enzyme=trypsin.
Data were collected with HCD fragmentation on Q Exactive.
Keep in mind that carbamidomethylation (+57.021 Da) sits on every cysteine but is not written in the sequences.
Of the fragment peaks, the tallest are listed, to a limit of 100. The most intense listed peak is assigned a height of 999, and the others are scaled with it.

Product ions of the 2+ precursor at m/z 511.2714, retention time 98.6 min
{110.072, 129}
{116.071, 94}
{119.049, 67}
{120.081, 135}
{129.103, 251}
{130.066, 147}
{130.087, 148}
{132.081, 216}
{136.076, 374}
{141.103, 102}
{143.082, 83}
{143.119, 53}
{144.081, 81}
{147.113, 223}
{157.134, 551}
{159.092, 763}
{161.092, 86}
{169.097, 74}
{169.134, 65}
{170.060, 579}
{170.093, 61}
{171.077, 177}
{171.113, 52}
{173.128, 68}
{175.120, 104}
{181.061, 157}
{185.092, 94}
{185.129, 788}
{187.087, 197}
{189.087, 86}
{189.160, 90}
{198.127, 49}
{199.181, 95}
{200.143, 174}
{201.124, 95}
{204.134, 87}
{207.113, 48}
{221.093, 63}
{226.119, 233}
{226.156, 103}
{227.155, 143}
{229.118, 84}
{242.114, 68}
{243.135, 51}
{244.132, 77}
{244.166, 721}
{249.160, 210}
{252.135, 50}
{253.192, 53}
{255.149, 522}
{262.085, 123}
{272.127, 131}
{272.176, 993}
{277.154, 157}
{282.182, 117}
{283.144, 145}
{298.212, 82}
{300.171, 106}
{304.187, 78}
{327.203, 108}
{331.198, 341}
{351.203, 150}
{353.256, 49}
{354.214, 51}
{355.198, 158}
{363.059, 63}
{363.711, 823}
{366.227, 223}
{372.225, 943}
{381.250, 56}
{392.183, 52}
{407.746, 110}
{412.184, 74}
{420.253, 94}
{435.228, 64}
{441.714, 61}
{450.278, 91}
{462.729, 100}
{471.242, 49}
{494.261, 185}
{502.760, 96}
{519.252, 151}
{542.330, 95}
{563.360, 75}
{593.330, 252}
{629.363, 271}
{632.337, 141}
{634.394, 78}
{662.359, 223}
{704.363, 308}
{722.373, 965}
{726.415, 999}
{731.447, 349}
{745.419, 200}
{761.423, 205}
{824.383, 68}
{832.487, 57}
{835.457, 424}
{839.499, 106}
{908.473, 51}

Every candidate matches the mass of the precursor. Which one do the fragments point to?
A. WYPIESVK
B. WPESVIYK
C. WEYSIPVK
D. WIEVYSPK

D, i.e. WIEVYSPK. Matched b and y ions: 2 for A, 2 for B, 3 for C and 8 for D.

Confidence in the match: 0.99
Ion assignments:
m/z 147.113: y1+
m/z 244.166: y2+
m/z 331.198: y3+
m/z 494.261: y4+
m/z 593.330: y5+
m/z 722.373: y6+
m/z 835.457: y7+
m/z 300.171: b2+
m/z 129.103: y1-H2O+
m/z 130.087: y1-NH3+
m/z 226.156: y2-H2O+
m/z 704.363: y6-H2O+
m/z 272.176: a2+
m/z 502.760: precursor-NH3++
m/z 392.183: internal-EVY
m/z 136.076: Imm-Y
m/z 159.092: Imm-W